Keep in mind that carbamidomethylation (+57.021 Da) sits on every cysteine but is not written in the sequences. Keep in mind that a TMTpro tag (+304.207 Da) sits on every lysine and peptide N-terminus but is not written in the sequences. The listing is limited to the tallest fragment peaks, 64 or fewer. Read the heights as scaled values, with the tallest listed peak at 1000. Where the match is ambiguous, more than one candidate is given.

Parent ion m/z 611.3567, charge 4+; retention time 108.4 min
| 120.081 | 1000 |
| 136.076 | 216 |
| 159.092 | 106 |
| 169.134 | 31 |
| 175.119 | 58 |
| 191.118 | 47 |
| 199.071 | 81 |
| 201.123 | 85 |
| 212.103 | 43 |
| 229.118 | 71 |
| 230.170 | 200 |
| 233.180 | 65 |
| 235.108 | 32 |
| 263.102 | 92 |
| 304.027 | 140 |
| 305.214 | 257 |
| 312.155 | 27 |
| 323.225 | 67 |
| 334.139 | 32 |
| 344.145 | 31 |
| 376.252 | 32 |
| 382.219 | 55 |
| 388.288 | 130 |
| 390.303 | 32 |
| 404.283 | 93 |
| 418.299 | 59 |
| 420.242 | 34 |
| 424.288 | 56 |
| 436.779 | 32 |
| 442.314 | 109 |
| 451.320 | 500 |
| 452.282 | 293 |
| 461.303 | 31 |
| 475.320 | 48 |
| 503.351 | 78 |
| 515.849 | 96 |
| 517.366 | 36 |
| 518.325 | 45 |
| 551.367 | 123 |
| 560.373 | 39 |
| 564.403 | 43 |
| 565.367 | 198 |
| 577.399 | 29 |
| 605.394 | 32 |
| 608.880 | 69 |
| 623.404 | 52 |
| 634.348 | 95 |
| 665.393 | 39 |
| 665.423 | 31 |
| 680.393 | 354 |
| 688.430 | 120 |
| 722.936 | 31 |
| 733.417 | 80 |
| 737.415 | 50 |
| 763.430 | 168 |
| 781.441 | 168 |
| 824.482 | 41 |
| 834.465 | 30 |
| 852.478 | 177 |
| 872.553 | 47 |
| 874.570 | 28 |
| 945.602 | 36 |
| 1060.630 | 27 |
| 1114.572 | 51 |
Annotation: Imm-Y (136.076) | intact tag (305.214) | b1 (404.283) | y1 (451.320) | b2 (503.351) | b3 (560.373) | y3-H2O (605.394) | y3 (623.404) | b4 (688.430) | b6 (872.553)
Best match: VVGQLAQQMIGYNLATK (90%)
Mods: only the fixed ones
Formula: C97[13C]14H186N24[15N]4O30S
Cleavages seen: 7 of 16
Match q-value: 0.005
Source protein: Succinate--CoA ligase [GDP-forming] subunit beta, mitochondrial (Suclg2, A0A8I6AHY6)
Residues: 122-138
Species: Rattus norvegicus
Order not fixed by the main ion series: L5-A6, Q7-L14, A15-T16

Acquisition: The origin of the sample is Rattus norvegicus. Tissue lysed in RIPA buffer with inhibitors; SP3 digestion with trypsin; TMTpro 16-plex labelling; two fractions; nano-LC (UltiMate 3000, NanoMate ESI) on Q Exactive HF, top-15 data-dependent acquisition. Sample conditions: strain: Wistar (RjHan:WI), male; material: liver; fraction: 1. Protein digestion was performed with trypsin. How were the spectra acquired? On Q Exactive HF, using HCD.